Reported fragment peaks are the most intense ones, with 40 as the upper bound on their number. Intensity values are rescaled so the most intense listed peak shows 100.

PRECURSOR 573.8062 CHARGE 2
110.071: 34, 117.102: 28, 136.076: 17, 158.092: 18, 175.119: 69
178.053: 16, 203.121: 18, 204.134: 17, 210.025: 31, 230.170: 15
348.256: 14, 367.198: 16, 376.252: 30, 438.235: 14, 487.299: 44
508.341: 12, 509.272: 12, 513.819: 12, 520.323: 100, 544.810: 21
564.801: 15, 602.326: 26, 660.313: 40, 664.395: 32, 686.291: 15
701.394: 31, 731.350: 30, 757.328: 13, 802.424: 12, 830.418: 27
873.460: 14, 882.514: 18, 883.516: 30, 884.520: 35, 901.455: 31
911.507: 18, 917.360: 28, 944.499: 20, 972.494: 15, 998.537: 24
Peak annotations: y1 at 175.119; y5 at 487.299; y6 at 602.326; y7 at 701.394; b6 at 660.313; b7 at 731.350; b8 at 830.418; b9 at 901.455; b10 at 972.494; y1-NH3 at 158.092; y9-NH3 at 911.507; y10-NH3 at 998.537; a8 at 802.424; a9 at 873.460; a10 at 944.499; p-H2O++ at 564.801
ID: MSARVDAVAAR
How sure: very high
Other possibilities: nothing close
Mods: none
Molecular formula: C46H83N17O15S
Calculated mass: 1145.5975 Da
Precursor mass error: +0.3 ppm
Share of listed intensity explained: 43%
Bond coverage: 7 of 10
Neutral mass: 1145.598 Da
Residues the ladder does not order: M1-R4

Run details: Organisms in this study: Acyrthosiphon pisum and Mus musculus. The study introduces SDC-ACE, an enrichment method for S-palmitoylated peptides based on their co-precipitation with sodium deoxycholate under acidic conditions. It is applied to mouse brain, to six mouse tissues compared by TMTpro labelling, and to brains of diabetic db/db mice versus wild type. Recorded for this sample: material: tissue membrane protein fraction (pooled TMT mix of six tissues); tmt channels: kidney, heart, brain, liver, brown adipose tissue, white adipose tissue (2 replicates each), tissue mixture; extract: SDC-ACE enriched de-palmitoylated peptides; method: TMTpro labelling, high pH RP fractionation, Orbitrap Exploris 480, HCD; fraction: high pH fraction 04. Protein cleavage by trypsin. Ions fragmented via HCD.